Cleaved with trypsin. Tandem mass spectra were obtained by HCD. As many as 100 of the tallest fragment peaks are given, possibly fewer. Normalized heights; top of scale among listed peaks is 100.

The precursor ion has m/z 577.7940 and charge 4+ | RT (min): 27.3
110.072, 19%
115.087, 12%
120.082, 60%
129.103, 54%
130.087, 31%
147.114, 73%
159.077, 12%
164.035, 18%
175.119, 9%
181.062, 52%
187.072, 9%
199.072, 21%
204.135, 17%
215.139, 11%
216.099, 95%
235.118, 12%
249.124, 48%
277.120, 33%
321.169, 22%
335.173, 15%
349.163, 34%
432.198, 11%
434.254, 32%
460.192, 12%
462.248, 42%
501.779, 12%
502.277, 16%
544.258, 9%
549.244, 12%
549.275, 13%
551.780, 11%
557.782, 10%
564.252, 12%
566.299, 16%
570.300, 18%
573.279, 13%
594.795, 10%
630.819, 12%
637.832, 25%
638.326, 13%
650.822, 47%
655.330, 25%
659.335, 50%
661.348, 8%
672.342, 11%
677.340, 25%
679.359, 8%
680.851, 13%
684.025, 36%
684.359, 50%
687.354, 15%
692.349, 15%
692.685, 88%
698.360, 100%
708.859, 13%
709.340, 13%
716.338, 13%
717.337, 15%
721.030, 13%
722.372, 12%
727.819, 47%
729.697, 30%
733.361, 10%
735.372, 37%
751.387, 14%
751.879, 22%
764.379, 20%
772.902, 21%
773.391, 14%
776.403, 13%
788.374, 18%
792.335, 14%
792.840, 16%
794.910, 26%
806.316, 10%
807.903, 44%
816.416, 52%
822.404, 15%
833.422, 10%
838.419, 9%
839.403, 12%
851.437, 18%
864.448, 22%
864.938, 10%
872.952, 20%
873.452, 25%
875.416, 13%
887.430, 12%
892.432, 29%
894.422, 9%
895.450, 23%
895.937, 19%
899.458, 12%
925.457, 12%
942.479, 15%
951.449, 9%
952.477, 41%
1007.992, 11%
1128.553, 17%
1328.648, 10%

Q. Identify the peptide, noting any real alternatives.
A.
1) SQGGPHLSGAVGEEIRPSMN(deam)RK 0.99

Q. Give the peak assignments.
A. 110.072 = imm. H, 129.103 = y1-H2O, 130.087 = y1-NH3, 147.114 = y1, 199.072 = b2-NH3, 216.099 = b2, 349.163 = GGPH internal, 501.779 = y8(2+), 549.275 = y4, 557.782 = y9-NH3(2+), 564.252 = b6, 566.299 = y9(2+), 573.279 = prec-H2O(4+), 630.819 = y10(2+), 650.822 = y11-NH3(2+), 659.335 = y11(2+), 677.340 = b7, 679.359 = y19(3+), 698.360 = y20(3+), 708.859 = y12(2+), 716.338 = y6-NH3, 733.361 = y6, 735.372 = y13-H2O(2+), 764.379 = b8, 772.902 = y14(2+), 807.903 = y15-NH3(2+), 816.416 = y15(2+), 864.448 = y16-NH3(2+), 872.952 = y16(2+), 873.452 = y16(2+) M+1, 875.416 = b10-NH3, 892.432 = b10